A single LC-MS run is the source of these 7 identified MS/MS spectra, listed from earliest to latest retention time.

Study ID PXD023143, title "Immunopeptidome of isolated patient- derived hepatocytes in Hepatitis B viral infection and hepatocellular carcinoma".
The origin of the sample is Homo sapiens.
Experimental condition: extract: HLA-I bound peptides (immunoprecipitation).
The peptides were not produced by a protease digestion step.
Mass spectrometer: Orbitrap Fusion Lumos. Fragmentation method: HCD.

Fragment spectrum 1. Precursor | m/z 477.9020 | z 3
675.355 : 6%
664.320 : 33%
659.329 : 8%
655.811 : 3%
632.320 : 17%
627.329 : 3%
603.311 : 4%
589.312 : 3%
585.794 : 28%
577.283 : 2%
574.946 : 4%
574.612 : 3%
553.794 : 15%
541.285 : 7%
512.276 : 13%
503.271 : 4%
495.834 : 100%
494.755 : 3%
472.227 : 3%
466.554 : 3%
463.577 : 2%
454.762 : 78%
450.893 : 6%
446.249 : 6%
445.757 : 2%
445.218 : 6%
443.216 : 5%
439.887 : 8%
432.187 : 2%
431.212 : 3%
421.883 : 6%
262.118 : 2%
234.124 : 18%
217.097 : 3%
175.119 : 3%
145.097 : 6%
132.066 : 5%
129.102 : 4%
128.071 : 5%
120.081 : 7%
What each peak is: y1 +R = 175.119 | y7++ = 454.762 | y8++ +D = 512.276 | y9++ +M(ox) = 585.794 | y10++ +F = 659.329 | y10+++ = 439.887 | b2 +NF = 262.118 | y7-H2O++ = 445.757 | y7-NH3++ = 446.249 | y8-H2O++ = 503.271 | y9-CH4SO++ = 553.794 | y9-NH3++ = 577.283 | y10-CH4SO++ = 627.329 | a2 = 234.124 | prec-NH3+++ = 472.227 | F immonium = 120.081
Best hit: NFM(ox)DPSKRHQR
Probability: 99%
Chemical formula: C59H94N22O18S

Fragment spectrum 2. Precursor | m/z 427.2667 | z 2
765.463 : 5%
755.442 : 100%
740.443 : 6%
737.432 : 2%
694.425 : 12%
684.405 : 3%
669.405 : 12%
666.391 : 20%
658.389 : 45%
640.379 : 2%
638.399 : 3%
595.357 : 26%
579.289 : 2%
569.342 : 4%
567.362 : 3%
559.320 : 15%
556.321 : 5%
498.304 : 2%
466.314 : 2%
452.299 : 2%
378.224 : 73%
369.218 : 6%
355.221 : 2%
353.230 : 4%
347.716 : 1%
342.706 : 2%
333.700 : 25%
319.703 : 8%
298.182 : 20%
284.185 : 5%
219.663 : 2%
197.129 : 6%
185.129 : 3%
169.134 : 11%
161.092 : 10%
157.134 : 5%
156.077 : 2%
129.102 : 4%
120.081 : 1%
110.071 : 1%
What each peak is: y2 +AA = 161.092 | y6 = 556.321 | y7 +L = 669.405 | y8 +A = 740.443 | b2 +LA = 185.129 | a2 = 157.134
Best hit: LALARAPAA
Probability: 90%
Chemical formula: C38H68N12O10

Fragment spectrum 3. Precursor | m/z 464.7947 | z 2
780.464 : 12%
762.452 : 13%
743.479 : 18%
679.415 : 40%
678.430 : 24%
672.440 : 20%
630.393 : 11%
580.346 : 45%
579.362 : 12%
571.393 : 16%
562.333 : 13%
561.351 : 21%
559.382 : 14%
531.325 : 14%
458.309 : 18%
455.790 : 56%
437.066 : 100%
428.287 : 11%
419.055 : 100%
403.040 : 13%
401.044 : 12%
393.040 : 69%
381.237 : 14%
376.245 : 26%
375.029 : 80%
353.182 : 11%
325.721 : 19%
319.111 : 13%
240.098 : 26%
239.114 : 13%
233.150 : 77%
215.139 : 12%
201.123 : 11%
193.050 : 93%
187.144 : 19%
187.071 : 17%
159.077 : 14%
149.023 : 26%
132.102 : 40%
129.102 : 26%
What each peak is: y1 +I = 132.102 | y2 +T = 233.150 | y5 +KVV = 559.382 | y2-H2O = 215.139 | b2-H2O = 239.114 | b2-NH3 = 240.098 | b3-NH3 = 353.182 | b5-H2O = 579.362 | b5-NH3 = 580.346 | b6-H2O = 678.430 | b6-NH3 = 679.415 | b7-NH3 = 780.464 | prec-H2O++ = 455.790 | internal KVVT = 428.287
Best hit: QQIKVVTI
Probability: 90%
Chemical formula: C42H77N11O12

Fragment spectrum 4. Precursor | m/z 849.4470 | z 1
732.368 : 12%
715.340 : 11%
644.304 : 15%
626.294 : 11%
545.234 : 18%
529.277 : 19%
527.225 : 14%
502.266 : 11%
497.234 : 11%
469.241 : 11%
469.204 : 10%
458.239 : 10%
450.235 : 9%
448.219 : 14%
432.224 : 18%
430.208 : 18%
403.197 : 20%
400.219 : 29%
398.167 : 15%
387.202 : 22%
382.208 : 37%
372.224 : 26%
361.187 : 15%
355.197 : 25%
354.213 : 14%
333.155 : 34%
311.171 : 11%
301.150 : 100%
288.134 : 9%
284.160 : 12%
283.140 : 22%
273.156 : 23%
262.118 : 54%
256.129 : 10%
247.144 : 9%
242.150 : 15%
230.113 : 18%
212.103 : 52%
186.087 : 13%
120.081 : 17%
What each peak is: y4 = 450.235 | b3 +GTA = 230.113 | b4 +A = 301.150 | b5 +V = 400.219 | b8 +FNA = 732.368 | y4-H2O = 432.224 | b4-H2O = 283.140 | b5-H2O = 382.208 | b6-H2O = 529.277 | b7-NH3 = 644.304 | b8-NH3 = 715.340 | a4 = 273.156 | a5 = 372.224 | internal AAV = 242.150 | internal FNA = 333.155 | internal VFN = 361.187 | F immonium = 120.081
Best hit: GTAAVFNAV
Probability: 99%
Chemical formula: C38H60N10O12

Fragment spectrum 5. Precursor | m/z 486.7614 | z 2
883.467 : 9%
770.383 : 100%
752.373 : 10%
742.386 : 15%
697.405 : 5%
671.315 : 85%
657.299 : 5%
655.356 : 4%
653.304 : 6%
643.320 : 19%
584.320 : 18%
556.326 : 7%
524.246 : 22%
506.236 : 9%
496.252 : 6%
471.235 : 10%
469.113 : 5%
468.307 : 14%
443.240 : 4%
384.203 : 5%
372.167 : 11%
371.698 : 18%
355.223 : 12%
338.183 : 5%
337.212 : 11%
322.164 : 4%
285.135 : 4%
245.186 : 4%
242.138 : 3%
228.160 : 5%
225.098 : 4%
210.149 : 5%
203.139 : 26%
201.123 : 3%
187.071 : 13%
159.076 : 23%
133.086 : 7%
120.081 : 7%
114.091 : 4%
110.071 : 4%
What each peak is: y2 +IA = 203.139 | b2 +DA = 187.071 | b5 +LSH = 524.246 | b6 +F = 671.315 | b7 +V = 770.383 | b8 +I = 883.467 | y6-H2O = 655.356 | b5-H2O = 506.236 | b6-H2O = 653.304 | b7-H2O = 752.373 | a2 = 159.076 | a5 = 496.252 | a6 = 643.320 | a7 = 742.386 | internal LS = 201.123 | internal SH = 225.098 | internal HF = 285.135 | internal LSH = 338.183 | internal SHF = 372.167 | internal HFV = 384.203 | internal SHFV = 471.235 | H immonium = 110.071 | F immonium = 120.081
Best hit: DALSHFVIA
Probability: 99%
Chemical formula: C45H69N11O13

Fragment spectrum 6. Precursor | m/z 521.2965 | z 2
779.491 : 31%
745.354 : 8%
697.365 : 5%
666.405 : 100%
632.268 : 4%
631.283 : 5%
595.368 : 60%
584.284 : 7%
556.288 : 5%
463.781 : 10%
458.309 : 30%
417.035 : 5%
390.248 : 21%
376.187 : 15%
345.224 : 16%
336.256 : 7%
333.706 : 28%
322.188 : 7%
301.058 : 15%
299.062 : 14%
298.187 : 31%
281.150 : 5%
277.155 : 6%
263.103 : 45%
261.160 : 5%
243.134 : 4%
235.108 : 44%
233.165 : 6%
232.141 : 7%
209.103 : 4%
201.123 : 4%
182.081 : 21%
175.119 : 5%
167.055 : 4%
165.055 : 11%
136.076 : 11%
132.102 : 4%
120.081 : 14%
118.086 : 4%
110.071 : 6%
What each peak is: y1 +R = 175.119 | y2 +G = 232.141 | y3 +L = 345.224 | y4 +L = 458.309 | y5 +H = 595.368 | y5++ = 298.187 | y6 +A = 666.405 | y6++ = 333.706 | y7 +I = 779.491 | y7++ = 390.248 | y8++ +F = 463.781 | b2 +DF = 263.103 | b3 +I = 376.187 | b5 +AH = 584.284 | b6 +L = 697.365 | a2 = 235.108 | a5 = 556.288 | internal AH = 209.103 | internal FI-CO = 233.165 | internal FI = 261.160 | internal IAH = 322.188 | H immonium = 110.071 | F immonium = 120.081
Best hit: DFIAHLLGR
Probability: 99%
Chemical formula: C48H76N14O12

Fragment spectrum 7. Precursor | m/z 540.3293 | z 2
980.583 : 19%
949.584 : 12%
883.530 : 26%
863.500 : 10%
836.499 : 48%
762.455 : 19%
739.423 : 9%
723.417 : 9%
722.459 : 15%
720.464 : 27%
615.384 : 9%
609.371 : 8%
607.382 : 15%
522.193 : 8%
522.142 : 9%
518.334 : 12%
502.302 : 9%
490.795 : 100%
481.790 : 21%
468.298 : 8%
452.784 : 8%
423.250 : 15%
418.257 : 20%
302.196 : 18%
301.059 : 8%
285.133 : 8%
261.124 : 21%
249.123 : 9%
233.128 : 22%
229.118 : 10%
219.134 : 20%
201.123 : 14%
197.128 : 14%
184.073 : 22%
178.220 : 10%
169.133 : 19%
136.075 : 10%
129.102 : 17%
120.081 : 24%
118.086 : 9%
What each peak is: y1 +V = 118.086 | y2 +T = 219.134 | y5 +KIF = 607.382 | y6 +L = 720.464 | y7 +Y = 883.530 | y8 +P = 980.583 | y8++ = 490.795 | b2 +VP = 197.128 | b8++ = 481.790 | y2-H2O = 201.123 | a2 = 169.133 | internal PY-CO = 233.128 | internal FT = 249.123 | internal PY = 261.124 | internal PYLK = 502.302 | internal YLKI = 518.334 | internal PYLKI = 615.384 | internal PYLKIF = 762.455 | F immonium = 120.081 | Y immonium = 136.075
Best hit: VPYLKIFTV
Probability: 99%
Chemical formula: C55H86N10O12